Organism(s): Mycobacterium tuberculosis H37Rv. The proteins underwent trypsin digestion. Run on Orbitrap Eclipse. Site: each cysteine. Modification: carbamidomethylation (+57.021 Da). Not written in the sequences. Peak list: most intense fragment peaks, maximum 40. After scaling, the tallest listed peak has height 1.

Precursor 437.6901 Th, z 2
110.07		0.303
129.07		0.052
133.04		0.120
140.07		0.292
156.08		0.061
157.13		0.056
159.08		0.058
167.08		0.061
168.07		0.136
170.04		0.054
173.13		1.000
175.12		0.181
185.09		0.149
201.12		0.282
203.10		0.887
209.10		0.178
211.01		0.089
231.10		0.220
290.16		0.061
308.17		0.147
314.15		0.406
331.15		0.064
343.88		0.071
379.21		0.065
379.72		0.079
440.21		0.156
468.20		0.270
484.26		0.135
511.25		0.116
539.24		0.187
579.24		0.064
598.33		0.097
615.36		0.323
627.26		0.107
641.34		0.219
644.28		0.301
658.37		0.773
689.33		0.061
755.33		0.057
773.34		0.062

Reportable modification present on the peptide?
No, there is none to report.

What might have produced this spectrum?
TECGLHAS
Confidence: very strong

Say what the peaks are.
imm(H): 110.07
imm(C(cam)): 133.04
y2-H2O: 159.08
a2: 203.10
b2: 231.10
int GLH: 308.17
y3: 314.15
int CGL: 331.15
int GLHA: 379.21
int CGLH: 468.20
y5: 484.26
y6: 644.28

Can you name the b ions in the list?
b2.